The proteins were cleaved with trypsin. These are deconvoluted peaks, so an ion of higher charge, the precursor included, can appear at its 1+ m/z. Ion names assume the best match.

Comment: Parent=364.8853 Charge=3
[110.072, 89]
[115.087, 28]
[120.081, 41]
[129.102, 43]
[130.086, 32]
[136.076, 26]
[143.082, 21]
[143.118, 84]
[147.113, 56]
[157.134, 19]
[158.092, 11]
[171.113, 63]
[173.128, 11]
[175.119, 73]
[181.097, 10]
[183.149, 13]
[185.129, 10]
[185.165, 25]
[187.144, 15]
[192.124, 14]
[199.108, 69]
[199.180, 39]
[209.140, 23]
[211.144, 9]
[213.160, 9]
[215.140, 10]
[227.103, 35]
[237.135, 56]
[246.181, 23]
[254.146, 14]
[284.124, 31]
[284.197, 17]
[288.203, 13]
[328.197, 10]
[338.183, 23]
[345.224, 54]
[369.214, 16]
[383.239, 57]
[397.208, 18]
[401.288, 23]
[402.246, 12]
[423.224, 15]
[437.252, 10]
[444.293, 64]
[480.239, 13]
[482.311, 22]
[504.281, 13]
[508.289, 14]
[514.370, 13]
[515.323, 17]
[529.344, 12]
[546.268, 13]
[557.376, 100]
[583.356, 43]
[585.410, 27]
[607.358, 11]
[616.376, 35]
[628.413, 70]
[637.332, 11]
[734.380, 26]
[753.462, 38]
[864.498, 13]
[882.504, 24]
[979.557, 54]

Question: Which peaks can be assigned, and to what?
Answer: 147.113 is y1; 246.181 is y2; 383.239 is y3; 192.124 is y3(2+); 482.311 is y4; 583.356 is y5; 753.462 is y7; 882.504 is y8; 979.557 is y9; 211.144 is b2; 397.208 is b4; 129.102 is y1-H2O; 130.086 is y1-NH3; 864.498 is y8-H2O; 183.149 is a2; 369.214 is a4; 284.124 is int(PEG); 338.183 is int(TVH); 437.252 is int(TVHV); 110.072 is H immonium

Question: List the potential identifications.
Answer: IPEGLTVHVK, almost certain, 99%

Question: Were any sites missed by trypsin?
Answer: No.